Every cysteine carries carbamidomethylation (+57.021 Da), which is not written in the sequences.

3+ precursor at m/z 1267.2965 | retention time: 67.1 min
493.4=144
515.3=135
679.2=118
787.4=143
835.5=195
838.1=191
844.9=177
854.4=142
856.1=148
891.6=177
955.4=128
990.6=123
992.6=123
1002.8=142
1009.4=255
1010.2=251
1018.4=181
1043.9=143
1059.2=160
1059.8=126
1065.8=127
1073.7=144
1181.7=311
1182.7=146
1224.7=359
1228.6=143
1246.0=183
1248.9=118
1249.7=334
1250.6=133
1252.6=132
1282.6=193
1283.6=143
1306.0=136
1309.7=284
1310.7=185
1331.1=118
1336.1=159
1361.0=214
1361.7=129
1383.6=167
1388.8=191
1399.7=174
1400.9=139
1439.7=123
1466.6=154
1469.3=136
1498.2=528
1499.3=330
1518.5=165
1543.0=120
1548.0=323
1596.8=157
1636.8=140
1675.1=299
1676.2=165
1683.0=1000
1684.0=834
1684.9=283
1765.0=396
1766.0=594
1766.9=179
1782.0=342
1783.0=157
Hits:
1. THVPYGAQVEVTPGEAGAPGVVPFEGPYAEIAN[+0.9840]QAFK as its M+1 isotope, probable
Calculated monoisotopic mass: 3797.8577 Da
Share of listed intensity explained: 34%
Order taken from the database: T1-Q8, V9-V11, P13-A16, G17-A18, P19-V21, P23-E25, P27-Y28, A29-A32, Q34-K37
Peak annotations:
493.4=144 <y4>
515.3=135 <?>
679.2=118 <?>
787.4=143 <?>
835.5=195 <?>
838.1=191 <?>
844.9=177 <?>
854.4=142 <b8>
856.1=148 <?>
891.6=177 <y16²⁺>
955.4=128 <?>
990.6=123 <?>
992.6=123 <y9>
1002.8=142 <?>
1009.4=255 <?>
1010.2=251 <?>
1018.4=181 <y19²⁺>
1043.9=143 <?>
1059.2=160 <b22²⁺>
1059.8=126 <?>
1065.8=127 <?>
1073.7=144 <?>
1181.7=311 <b11>
1182.7=146 <b11+i>
1224.7=359 <?>
1228.6=143 <?>
1246.0=183 <b25²⁺>
1248.9=118 <?>
1249.7=334 <?>
1250.6=133 <?>
1252.6=132 <y11>
1282.6=193 <b12>
1283.6=143 <b12+i>
1306.0=136 <?>
1309.7=284 <y12>
1310.7=185 <y12+i>
1331.1=118 <?>
1336.1=159 <?>
1361.0=214 <?>
1361.7=129 <b13-H2O>
1383.6=167 <?>
1388.8=191 <?>
1399.7=174 <?>
1400.9=139 <?>
1439.7=123 <?>
1466.6=154 <?>
1469.3=136 <?>
1498.2=528 <?>
1499.3=330 <?>
1518.5=165 <?>
1543.0=120 <?>
1548.0=323 <?>
1596.8=157 <b32²⁺>
1636.8=140 <b16>
1675.1=299 <?>
1676.2=165 <?>
1683.0=1000 <y15 or y33²⁺>
1684.0=834 <?>
1684.9=283 <?>
1765.0=396 <b18>
1766.0=594 <?>
1766.9=179 <?>
1782.0=342 <y16>
1783.0=157 <y16+i>

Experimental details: organism=Cutibacterium granulosum DSM 20700. The digestion used trypsin. Spectra from Orbitrap Fusion Lumos, fragmentation method CID. Fragment m/z values are accurate only to about 0.5.